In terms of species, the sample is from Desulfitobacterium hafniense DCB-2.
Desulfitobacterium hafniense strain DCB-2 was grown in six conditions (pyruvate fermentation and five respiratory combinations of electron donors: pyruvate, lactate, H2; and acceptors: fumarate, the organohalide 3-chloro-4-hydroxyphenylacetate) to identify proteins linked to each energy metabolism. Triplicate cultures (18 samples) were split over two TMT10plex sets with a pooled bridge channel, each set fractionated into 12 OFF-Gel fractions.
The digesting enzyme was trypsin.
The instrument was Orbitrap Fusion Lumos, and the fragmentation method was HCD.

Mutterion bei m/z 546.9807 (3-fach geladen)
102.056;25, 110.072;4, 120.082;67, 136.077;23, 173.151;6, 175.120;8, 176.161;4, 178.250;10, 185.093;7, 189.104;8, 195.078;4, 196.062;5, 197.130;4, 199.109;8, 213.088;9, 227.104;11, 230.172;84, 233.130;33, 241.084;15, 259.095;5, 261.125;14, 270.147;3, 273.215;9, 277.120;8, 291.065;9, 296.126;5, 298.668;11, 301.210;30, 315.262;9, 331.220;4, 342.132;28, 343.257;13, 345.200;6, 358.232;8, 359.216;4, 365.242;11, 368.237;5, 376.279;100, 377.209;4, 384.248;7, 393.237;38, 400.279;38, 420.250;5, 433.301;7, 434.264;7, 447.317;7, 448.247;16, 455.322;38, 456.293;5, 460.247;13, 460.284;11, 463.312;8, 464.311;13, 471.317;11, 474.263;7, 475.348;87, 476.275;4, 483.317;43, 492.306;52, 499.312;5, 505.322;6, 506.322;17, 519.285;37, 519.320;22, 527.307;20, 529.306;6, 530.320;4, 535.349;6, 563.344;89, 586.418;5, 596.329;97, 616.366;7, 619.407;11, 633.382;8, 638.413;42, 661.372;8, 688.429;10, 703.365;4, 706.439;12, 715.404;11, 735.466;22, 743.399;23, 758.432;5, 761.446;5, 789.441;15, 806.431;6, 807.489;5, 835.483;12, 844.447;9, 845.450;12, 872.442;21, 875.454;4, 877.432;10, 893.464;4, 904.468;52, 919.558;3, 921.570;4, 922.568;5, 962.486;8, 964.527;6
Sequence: [TMT6plex]-YVAPEDPYVK[TMT6plex]
Match confidence: very strong, 99%
PTMs: a TMT 6/10/11-plex tag on the N-terminus and a TMT 6/10/11-plex tag on K10
Chemical formula: C72[13C]8H121N13[15N]2O21
Precursor mass error: +8.1 ppm
Bonds covered: 8 of 9
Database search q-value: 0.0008
Protein: Nitrate reductase (napA, B8G227)
Protein positions: 602-611
Observed mass: 1637.920 Da
Residues whose order the peaks leave open: P4-E5
Matched peaks: imm. E 102.06; imm. Y 136.08; cleaved tag 230.17; int. PED 342.13; a_1 365.24; y_4++ 368.24; y_1 376.28; b_1 393.24; a_2 464.31; y_2 475.35; b_2 492.31; a_3 535.35; b_3 563.34; y_3 638.41; y_4 735.47; a_5 761.45; b_5 789.44; b_6 904.47